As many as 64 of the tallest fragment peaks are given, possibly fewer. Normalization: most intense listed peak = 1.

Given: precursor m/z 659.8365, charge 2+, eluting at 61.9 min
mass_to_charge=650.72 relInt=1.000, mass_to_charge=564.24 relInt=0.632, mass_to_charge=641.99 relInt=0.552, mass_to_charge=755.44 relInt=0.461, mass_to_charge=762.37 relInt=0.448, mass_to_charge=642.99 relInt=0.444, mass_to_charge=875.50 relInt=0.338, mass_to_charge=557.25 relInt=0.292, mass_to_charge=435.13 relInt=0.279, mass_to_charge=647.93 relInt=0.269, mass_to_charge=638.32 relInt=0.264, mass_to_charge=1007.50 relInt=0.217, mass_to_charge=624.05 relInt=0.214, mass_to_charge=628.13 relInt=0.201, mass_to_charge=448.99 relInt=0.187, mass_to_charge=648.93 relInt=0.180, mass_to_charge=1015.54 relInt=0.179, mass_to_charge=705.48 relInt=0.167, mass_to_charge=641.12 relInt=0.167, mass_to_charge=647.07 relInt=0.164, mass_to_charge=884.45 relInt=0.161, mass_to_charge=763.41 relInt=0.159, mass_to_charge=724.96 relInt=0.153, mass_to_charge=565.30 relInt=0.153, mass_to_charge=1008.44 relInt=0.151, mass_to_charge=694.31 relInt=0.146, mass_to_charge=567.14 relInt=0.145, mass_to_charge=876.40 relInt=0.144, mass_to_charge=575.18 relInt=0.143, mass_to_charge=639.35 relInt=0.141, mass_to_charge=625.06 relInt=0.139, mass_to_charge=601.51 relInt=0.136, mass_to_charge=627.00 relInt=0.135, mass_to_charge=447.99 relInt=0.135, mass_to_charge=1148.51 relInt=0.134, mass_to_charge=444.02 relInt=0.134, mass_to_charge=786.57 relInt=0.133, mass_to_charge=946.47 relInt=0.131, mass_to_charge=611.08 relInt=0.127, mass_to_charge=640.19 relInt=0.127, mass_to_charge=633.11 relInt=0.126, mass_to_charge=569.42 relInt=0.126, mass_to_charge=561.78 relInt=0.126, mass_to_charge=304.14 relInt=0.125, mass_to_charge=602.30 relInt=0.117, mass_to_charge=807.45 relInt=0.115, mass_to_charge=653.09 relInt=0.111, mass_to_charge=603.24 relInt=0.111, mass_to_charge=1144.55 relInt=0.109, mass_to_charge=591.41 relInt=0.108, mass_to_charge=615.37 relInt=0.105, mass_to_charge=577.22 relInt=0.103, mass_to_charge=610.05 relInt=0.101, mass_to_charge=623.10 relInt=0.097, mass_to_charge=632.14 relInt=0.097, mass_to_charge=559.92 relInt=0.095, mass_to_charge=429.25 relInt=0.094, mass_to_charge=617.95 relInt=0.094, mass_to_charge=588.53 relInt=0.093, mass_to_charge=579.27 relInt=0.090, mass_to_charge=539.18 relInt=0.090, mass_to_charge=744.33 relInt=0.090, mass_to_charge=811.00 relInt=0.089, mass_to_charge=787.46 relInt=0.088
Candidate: GISDALVVEMER
How sure: 99%
Mods: none
Calculated monoisotopic mass: 1317.6599 Da
Mass error: -1.1 ppm
Backbone bonds with an ion: 8 of 11
Observed mass: 1317.658 Da
Fragment annotation: y2 (304.14); y3 (435.13); b6-H2O (539.18); b6 (557.25); y4 (564.24); y4 M+1 (565.30); b7-H2O (638.32); b7-H2O M+1 (639.35); prec-H2O^2 (650.72); y6-H2O (744.33); b8 (755.44); y6 (762.37); y6 M+1 (763.41); y7 (875.50); y7 M+1 (876.40); b9 (884.45); y8 (946.47); b10 (1015.54); b11 (1144.55); y10 (1148.51)

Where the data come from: The digestion used trypsin. How were the ions fragmented? By CID. The fragment scans are low resolution (about ±0.5 m/z).